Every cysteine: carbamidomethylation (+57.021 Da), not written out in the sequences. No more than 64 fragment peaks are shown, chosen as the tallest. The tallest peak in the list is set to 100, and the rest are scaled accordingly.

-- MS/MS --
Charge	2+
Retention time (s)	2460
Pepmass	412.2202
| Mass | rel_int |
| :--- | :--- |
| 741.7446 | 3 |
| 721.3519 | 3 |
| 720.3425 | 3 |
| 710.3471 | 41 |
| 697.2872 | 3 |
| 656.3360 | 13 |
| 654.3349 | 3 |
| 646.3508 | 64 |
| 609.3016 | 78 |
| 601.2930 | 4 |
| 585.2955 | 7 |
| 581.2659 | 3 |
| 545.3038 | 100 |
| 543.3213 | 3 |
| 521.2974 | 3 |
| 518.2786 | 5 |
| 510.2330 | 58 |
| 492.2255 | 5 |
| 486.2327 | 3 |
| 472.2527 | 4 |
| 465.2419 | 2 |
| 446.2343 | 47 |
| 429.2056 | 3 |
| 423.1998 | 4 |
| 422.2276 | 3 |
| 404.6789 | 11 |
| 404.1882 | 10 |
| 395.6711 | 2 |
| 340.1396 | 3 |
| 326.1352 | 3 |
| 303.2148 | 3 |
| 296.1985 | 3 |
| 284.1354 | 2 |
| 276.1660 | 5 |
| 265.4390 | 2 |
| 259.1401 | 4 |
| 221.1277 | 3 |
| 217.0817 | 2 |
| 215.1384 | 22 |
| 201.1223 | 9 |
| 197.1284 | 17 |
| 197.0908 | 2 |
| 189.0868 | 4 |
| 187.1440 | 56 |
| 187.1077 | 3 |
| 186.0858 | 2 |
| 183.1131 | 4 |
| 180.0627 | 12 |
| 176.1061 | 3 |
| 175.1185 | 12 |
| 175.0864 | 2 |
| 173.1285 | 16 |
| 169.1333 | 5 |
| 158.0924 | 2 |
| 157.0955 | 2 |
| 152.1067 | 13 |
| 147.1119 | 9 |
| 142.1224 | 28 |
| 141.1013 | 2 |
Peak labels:
- 158.0924: y_1-17
- 173.1285: TV-28 internal
- 175.1185: y_1
- 183.1131: TV-18 internal
- 187.1077: VS internal
- 187.1440: a_2
- 197.1284: b_2-18
- 201.1223: TV internal
- 215.1384: b_2
- 259.1401: y_2-17
- 276.1660: y_2
- 296.1985: b_3-18
- 423.1998: y_3
- 446.2343: y_4-64
- 492.2255: y_4-18
- 510.2330: y_4
- 545.3038: y_5-64
- 609.3016: y_5
- 646.3508: y_6-64
- 710.3471: y_6
Suggested sequence: LTVSM(ox)TR (prob. 0.99)
Error: -1.3 ppm | Bonds covered: 6 of 6 | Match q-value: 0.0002 | Taxon: Bdellovibrio bacteriovorus | Neutral mass: 822.426 Da | Residues whose order the peaks leave open: none

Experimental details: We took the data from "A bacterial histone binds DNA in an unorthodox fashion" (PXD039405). Experimental condition: organism: Bdellovibrio bacteriovorus; material: cells; extract: whole cell extract; method: Q Exactive, HCD, 120 min gradient. Cleavage enzyme: trypsin. For these spectra the fragmentation method was HCD.